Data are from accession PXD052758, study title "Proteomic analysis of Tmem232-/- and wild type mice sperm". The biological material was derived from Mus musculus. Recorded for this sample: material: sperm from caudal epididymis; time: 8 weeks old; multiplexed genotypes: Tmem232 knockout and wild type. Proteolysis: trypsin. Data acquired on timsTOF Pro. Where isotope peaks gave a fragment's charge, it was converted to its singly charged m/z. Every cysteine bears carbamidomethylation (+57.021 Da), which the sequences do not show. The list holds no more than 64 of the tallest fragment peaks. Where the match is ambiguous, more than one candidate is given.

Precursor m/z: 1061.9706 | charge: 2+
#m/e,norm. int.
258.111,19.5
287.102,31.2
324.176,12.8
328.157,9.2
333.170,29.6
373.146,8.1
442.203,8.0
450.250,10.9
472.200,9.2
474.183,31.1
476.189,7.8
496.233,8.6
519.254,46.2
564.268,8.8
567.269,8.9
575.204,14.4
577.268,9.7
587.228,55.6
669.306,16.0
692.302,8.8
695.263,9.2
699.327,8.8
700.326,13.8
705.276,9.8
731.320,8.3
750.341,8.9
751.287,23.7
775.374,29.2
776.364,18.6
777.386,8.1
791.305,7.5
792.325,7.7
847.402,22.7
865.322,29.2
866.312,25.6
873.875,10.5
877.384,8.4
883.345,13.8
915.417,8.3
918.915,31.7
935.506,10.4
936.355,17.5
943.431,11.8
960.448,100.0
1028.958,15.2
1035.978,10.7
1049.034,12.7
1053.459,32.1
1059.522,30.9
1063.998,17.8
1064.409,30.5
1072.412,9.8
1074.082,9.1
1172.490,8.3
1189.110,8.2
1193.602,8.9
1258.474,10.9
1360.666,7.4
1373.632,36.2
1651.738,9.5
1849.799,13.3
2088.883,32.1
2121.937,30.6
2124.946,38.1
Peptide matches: {"[Delta:H(2)C(2)]-MEWNYDAQVNAQQWADK": 0.90}
Modified residues: an acetaldehyde adduct on the N-terminus
Calculated monoisotopic mass: 2121.9214 Da
Precursor error: +2.5 ppm
Intensity explained: 43%
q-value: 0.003
Protein match: Cysteine-rich secretory protein 1 (Crisp1, Q03401)
Protein positions: 63-79
Taxon: Mus musculus
Observed mass: 2121.927 Da
Annotated peaks: 519.254 is y4 | 775.374 is y6 +QQ | 960.448 is y8 +NA | 1059.522 is y9 +V | 1373.632 is y12 +DAQ | 918.915 is y15++ +WNY | 287.102 is b2 +[Delta:H(2)C(2)]-ME | 587.228 is b4 +WN | 865.322 is b6 +YD | 936.355 is b7 +A | 1064.409 is b8 +Q | 943.431 is y8-NH3 | 1053.459 is prec-NH3++ | 373.146 is int(WAD) | 442.203 is int(NAQQ)